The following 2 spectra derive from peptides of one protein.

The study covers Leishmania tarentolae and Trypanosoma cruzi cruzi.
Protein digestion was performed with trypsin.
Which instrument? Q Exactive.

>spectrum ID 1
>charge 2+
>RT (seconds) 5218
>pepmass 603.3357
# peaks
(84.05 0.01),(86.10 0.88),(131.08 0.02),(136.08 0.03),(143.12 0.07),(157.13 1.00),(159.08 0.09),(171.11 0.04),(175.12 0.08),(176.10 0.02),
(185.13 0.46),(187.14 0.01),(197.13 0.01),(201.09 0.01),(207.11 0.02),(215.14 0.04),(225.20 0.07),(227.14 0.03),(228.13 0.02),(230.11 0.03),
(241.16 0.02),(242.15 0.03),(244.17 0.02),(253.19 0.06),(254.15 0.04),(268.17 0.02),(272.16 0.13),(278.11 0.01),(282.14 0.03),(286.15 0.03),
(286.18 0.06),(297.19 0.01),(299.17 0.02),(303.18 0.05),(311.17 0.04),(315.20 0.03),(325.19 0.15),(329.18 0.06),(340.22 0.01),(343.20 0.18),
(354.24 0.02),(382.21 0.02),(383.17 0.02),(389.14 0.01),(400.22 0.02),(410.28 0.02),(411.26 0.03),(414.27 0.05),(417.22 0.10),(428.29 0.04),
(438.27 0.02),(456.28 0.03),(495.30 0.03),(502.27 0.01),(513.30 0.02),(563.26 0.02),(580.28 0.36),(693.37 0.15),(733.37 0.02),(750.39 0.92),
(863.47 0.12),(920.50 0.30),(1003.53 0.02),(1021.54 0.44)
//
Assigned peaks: 175.12 (y1 +R) | 303.18 (y2 +Q) | 417.22 (y3 +N) | 580.28 (y4 +Y) | 693.37 (y5 +I) | 750.39 (y6 +G) | 863.47 (y7 +L) | 920.50 (y8 +G) | 1021.54 (y9 +T) | 185.13 (b2 +AI) | 286.18 (b3 +T) | 343.20 (b4 +G) | 456.28 (b5 +L) | 513.30 (b6 +G) | 286.15 (y2-NH3) | 563.26 (y4-NH3) | 1003.53 (y9-H2O) | 502.27 (y9-H2O++) | 268.17 (b3-H2O) | 325.19 (b4-H2O) | 438.27 (b5-H2O) | 495.30 (b6-H2O) | 157.13 (a2) | 315.20 (a4) | 428.29 (a5) | 131.08 (internal-TG-CO) | 143.12 (internal-GL-CO) | 159.08 (internal-TG) | 171.11 (internal-GL) | 187.14 (internal-IT-CO) | 197.13 (internal-IT-H2O) | 215.14 (internal-IT) | 228.13 (internal-GLG) | 254.15 (internal-ITG-H2O) | 272.16 (internal-ITG) | 278.11 (internal-YN) | 329.18 (internal-TGLG) | 84.05 (immonium Q-NH3) | 86.10 (immonium L/I) | 136.08 (immonium Y)
Likeliest peptide: AITGLGIYNQR
Confidence: 99%

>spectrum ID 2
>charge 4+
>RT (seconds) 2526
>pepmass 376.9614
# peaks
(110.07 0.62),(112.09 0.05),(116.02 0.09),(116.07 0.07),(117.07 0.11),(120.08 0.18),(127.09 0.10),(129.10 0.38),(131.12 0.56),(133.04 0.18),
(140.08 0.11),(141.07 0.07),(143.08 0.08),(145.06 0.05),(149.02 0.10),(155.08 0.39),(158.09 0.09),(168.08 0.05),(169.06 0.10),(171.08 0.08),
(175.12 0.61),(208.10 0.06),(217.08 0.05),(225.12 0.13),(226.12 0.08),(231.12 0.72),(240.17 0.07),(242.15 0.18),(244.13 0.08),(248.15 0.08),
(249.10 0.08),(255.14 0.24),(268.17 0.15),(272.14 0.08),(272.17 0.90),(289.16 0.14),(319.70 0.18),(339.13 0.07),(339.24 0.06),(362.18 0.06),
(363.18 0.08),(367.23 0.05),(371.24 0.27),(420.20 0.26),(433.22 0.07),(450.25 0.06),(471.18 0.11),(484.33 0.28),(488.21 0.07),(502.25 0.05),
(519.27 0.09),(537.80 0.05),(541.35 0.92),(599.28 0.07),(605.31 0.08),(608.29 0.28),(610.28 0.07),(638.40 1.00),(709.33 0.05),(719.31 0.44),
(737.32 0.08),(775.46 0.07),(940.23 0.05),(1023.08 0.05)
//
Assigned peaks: 175.12 (y1 +R) | 272.17 (y2 +P) | 371.24 (y3 +V) | 484.33 (y4 +L) | 541.35 (y5 +G) | 638.40 (y6 +P) | 319.70 (y6++) | 775.46 (y7 +H) | 242.15 (b2 +LQ) | 158.09 (y1-NH3) | 255.14 (y2-NH3) | 225.12 (b2-NH3) | 502.25 (b10-H2O++) | 117.07 (internal-GS-CO) | 127.09 (internal-PG-CO) | 145.06 (internal-GS) | 155.08 (internal-PG) | 217.08 (internal-TD) | 244.13 (internal-DK) | 268.17 (internal-PGL) | 110.07 (immonium H) | 112.09 (immonium R-NH3)
Likeliest peptide: LQGSTDKHPGLVPR
Confidence: 99%

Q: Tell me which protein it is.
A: Uncharacterized protein (LtaPh_3120600, A0A640KP81, Leishmania tarentolae).

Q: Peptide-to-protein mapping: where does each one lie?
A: LQGSTDKHPGLVPR (53-66), AITGLGIYNQR (167-177).

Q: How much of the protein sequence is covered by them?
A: Residues covered: 25; residues in the protein: 186; coverage: 13%.